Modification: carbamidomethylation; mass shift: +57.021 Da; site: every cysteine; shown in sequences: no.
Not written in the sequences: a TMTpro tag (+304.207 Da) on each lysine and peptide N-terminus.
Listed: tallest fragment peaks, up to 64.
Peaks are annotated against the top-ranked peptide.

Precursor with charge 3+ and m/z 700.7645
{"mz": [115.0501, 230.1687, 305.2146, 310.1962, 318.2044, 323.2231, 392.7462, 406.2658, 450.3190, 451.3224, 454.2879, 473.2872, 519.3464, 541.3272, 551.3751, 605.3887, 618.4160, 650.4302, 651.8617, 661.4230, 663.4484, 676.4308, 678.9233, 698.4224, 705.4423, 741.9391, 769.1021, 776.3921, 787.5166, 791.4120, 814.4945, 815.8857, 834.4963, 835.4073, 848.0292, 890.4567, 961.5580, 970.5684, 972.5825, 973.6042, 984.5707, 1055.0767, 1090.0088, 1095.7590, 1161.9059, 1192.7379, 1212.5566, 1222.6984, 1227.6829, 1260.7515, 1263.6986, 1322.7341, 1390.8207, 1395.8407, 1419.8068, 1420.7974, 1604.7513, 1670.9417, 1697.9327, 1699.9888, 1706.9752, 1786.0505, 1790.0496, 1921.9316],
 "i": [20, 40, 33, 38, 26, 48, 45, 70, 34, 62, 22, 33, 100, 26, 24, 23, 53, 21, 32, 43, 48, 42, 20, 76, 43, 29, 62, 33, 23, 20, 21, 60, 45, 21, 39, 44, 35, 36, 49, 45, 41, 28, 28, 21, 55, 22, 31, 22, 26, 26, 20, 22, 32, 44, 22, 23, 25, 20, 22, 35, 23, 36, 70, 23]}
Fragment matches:
* 451.3224 = y1 +K
* 1395.8407 = y7
* 698.4224 = y7^2+
* 741.9391 = y8^2+ +S
* 848.0292 = y10^2+ +LV
* 406.2658 = b1 +T
* 519.3464 = b2 +L
* 618.4160 = b3 +V
* 705.4423 = b4 +S
* 305.2146 = cleaved tag
Proposed peptide: TLVSPNKAETK (0.95)
Modifications: only the fixed ones | Molecular formula: C75[13C]21H165N17[15N]6O27 | Calculated monoisotopic mass: 2099.2772 Da | Matched intensity: 24% | Bonds covered: 5 of 10 | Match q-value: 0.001 | Precursor neutral mass: 2099.272 Da | Stretches of unproven order: P5-T10

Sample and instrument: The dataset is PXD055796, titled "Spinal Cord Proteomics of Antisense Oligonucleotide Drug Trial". The sample derives from Homo sapiens. The sample: run type: fraction series; material: spinal cord tissue; extract: high-pH reversed-phase peptide fraction; fraction: 23. Digestion of the proteins employed trypsin. Fragmentation: HCD; instrument: Orbitrap Astral.